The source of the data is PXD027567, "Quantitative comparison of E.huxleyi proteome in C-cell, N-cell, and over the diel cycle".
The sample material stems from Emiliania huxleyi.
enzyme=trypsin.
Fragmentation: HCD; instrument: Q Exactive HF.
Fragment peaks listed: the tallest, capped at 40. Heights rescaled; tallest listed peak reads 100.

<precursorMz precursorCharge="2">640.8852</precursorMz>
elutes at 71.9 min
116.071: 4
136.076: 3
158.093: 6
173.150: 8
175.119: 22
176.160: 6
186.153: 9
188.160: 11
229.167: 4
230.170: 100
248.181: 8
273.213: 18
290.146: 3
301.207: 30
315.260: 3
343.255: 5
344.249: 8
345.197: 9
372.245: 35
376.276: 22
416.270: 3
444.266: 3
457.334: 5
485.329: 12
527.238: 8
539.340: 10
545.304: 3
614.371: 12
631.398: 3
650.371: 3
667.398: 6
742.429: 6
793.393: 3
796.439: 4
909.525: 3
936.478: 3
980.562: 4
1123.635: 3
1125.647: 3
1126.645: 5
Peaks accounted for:
ion	m/z
imm. Y	136.08
intact tag	230.17
a1	273.21
b1	301.21
a2	344.25
b2	372.25
y1	376.28
a3	457.33
b3	485.33
y2	539.34
b4	614.37
y3-NH3	650.37
y3	667.40
b5	742.43
y4	796.44
y5	909.53
y6	980.56
Interpretation: [+229.1629]-AAIEQYK[+229.1629] - very strong, 99%
PTMs: a TMT 6/10/11-plex tag on the N-terminus and a TMT 6/10/11-plex tag on K7
Chemical formula: C53[13C]8H99N11[15N]2O16
Bonds covered: 6 of 6
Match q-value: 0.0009
Protein match: Putative alpha-soluble nsf attachment protein (Q0MYX6)
Species: Emiliania huxleyi
Measured neutral mass: 1279.756 Da
Order not shown by the fragments: none